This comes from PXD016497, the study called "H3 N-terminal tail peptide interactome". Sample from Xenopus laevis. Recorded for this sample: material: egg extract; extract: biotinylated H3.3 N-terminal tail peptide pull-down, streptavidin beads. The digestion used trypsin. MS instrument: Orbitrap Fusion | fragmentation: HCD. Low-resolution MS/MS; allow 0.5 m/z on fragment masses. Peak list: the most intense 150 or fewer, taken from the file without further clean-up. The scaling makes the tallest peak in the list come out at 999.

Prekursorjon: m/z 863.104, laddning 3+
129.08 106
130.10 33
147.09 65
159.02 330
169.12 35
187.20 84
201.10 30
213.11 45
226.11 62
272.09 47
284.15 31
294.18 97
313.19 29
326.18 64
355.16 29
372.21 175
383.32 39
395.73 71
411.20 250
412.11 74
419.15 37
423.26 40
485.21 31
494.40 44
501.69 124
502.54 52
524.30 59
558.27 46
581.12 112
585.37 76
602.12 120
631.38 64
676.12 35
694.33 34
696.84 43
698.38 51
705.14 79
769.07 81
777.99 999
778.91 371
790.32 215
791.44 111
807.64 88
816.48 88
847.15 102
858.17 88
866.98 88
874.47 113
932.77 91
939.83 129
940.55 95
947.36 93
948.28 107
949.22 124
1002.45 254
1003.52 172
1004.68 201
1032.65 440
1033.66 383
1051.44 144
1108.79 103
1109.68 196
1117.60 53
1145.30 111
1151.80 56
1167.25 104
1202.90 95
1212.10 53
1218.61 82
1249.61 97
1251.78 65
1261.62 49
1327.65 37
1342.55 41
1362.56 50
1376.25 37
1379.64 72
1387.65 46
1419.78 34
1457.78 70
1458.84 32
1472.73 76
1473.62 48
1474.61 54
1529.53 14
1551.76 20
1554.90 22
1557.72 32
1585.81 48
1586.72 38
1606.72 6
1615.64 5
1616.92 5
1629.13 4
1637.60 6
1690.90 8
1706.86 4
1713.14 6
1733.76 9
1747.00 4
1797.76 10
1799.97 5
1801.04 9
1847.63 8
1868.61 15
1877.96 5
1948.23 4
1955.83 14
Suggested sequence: [Gln->pyro-Glu]-QIWLGLFDDRSSAIPDFRDPQK, probability 0.99
Molecular formula: C118H175N31O35; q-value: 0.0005; Observed mass: 2586.290 Da; Order not shown by the fragments: Q1-W3, F7-D8, D9-A13, P15-D16, F17-R18, P20-Q21
What each peak is:
1032.65 y18 2+
159.02 immonium W
1002.45 y8
411.20 b3
790.32 y6
372.21 y3
1003.52 y8 iso1
1051.44 b18 2+
501.69 y8 2+
581.12 b5
791.44 y6 iso1
129.08 y1-H2O
1108.79 b19 2+
947.36 y16 2+
816.48 y14 2+
1472.73 b13
412.11 b3 iso1
395.73 y6 2+
147.09 y1
524.30 b4
1212.10 b21-H2O 2+
1585.81 b14
1473.62 b13 iso1
558.27 y9 2+
1586.72 b14 iso1
694.33 b6
355.16 y3-NH3
1797.76 b16